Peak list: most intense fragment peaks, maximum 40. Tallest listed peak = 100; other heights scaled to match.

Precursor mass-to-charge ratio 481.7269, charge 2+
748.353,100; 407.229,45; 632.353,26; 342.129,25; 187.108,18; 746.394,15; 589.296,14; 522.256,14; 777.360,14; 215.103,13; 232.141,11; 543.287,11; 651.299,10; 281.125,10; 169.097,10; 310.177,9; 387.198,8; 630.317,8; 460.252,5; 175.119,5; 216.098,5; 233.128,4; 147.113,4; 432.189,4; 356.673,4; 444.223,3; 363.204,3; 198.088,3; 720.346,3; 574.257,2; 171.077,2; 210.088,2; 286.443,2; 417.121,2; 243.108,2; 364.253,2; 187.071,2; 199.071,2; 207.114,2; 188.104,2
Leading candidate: VDPEDPYK
Est. probability: 99%
Molecular formula: C43H63N9O16
Calculated monoisotopic mass: 961.4393 Da
Precursor error: -0.0 ppm
Matched intensity: 57%
Backbone bonds with an ion: 7 of 7
Protein's organism: Homo sapiens
Measured neutral mass: 961.439 Da
Order taken from the database: none
Annotated peaks:
  748.353 y6
  407.229 y3
  342.129 DPE internal
  187.108 a2
  522.256 y4
  215.103 b2
  651.299 y5
  310.177 y2
  147.113 y1
  432.189 y7++

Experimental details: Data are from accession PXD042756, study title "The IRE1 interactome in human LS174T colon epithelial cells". This sample is of Homo sapiens origin. Sample conditions: strain: LS174T; material: colon epithelial cell line. Proteins were digested with trypsin. What were the spectra measured on? Q Exactive. Where isotope peaks gave a fragment's charge, it was converted to its singly charged m/z.